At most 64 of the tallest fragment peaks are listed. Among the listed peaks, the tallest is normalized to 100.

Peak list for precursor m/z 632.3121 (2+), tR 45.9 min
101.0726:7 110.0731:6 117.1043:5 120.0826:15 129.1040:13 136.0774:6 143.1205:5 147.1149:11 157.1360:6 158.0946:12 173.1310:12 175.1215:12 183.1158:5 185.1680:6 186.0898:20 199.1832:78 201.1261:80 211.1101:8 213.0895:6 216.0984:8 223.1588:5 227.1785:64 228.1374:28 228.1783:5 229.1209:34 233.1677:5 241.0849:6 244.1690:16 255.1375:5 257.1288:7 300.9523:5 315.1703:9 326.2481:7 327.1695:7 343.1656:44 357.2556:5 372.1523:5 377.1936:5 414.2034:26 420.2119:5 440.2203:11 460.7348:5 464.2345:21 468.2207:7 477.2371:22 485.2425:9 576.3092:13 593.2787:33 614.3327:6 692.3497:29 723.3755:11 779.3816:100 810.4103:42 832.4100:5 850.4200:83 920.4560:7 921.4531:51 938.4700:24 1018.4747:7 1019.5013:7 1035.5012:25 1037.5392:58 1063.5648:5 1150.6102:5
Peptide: DLNAASVESAMR
Confidence: high
Not ruled out: none found
Mods: none | Calculated monoisotopic mass: 1262.5925 Da | Precursor error: +13.6 ppm | Matched intensity: 54% | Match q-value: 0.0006 | Taxon: Carnobacterium maltaromaticum | Specificity: one end was not made by the enzyme
What each peak is:
y1-NH3: 158.09
y1: 175.12
NA internal: 186.09
a2: 201.13
b2-H2O: 211.11
LN internal: 228.14
b2: 229.12
NAA internal: 257.13
a3: 315.17
b3: 343.17
b4: 414.20
y4: 464.23
b5: 485.24
y5: 593.28
y6: 692.35
y7: 779.38
y8-H2O: 832.41
y8: 850.42
y9: 921.45
y10-NH3: 1018.47
y10: 1035.50

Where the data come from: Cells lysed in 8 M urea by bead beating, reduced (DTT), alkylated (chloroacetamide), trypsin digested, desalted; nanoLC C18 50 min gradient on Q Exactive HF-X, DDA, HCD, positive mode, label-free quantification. The sample: material: bacterial cells; medium: meat simulation medium; time: exponential growth phase. The peptides result from digestion with trypsin. The mass spectrometer used was Q Exactive HF-X, with HCD as the fragmentation method.